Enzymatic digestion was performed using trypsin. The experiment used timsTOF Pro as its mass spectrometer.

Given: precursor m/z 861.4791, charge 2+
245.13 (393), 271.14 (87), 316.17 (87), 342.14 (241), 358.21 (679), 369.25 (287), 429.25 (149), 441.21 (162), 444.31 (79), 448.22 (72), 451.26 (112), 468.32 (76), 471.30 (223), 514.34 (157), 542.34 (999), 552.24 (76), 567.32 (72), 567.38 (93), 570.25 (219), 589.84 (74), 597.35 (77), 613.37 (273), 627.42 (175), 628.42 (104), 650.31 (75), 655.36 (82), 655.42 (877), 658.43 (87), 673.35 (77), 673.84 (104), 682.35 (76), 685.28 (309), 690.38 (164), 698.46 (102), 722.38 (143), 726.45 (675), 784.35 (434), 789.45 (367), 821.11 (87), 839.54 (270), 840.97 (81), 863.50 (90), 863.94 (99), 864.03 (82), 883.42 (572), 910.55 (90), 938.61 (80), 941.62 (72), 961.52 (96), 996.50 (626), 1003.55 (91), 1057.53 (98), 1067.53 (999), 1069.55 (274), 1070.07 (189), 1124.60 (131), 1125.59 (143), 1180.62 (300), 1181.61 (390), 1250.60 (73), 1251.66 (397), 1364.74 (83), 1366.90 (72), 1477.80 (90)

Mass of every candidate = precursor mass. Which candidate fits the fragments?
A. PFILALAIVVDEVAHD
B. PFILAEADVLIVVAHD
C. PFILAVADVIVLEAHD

Answer: A

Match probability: 99%
Peak assignments:
m/z 1067.53: y10
m/z 542.34: b5
m/z 655.42: b6
m/z 358.21: b3
m/z 726.45: b7
m/z 996.50: y9
m/z 883.42: y8
m/z 784.35: y7
m/z 1251.66: y12
m/z 245.13: b2
m/z 1181.61: y11 iso1
m/z 685.28: y6
m/z 1180.62: y11
m/z 369.25: internal-LALA
m/z 839.54: b8
m/z 342.14: y3
m/z 471.30: b4
m/z 570.25: y5
m/z 627.42: a6
m/z 441.21: y4
m/z 514.34: a5
m/z 698.46: a7
m/z 1477.80: y14
m/z 1364.74: y13
m/z 938.61: b9
m/z 552.24: y5-H2O